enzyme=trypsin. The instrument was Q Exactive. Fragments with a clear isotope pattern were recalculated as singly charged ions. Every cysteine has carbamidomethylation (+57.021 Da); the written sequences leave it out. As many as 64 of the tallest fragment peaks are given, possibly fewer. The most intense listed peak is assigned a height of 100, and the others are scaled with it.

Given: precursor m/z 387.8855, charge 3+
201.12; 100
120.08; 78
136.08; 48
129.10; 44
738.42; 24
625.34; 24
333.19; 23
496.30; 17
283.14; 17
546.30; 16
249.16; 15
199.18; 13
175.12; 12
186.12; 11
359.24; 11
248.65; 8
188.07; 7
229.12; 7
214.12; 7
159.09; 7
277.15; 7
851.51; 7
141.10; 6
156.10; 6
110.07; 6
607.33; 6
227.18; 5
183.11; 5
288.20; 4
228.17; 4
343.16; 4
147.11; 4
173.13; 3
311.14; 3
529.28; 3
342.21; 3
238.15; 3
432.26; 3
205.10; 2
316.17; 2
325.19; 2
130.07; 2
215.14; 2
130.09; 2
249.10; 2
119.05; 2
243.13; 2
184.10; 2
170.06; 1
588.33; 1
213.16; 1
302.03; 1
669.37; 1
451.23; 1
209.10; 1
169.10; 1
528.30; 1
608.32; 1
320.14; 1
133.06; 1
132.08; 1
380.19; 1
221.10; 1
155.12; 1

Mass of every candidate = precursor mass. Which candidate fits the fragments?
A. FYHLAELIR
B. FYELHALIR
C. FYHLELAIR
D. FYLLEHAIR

Answer D: FYLLEHAIR. In terms of matched b and y ions, the counts are 4 for A, 4 for B, 5 for C and 9 for D.

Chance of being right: 0.99
Fragment matches: 110.07: imm. H, 120.08: imm. F, 136.08: imm. Y, 175.12: y1, 199.18: internal LL-CO, 209.10: internal HA, 215.14: internal LE-CO, 227.18: internal LL, 243.13: internal LE, 248.65: y4 2+, 249.16: internal YL-CO, 277.15: internal YL, 283.14: a2, 288.20: y2, 311.14: b2, 342.21: y3-NH3, 359.24: y3, 380.19: internal LEH, 451.23: internal LEHA, 496.30: y4, 607.33: y5-H2O, 608.32: y5-NH3, 625.34: y5, 738.42: y6, 851.51: y7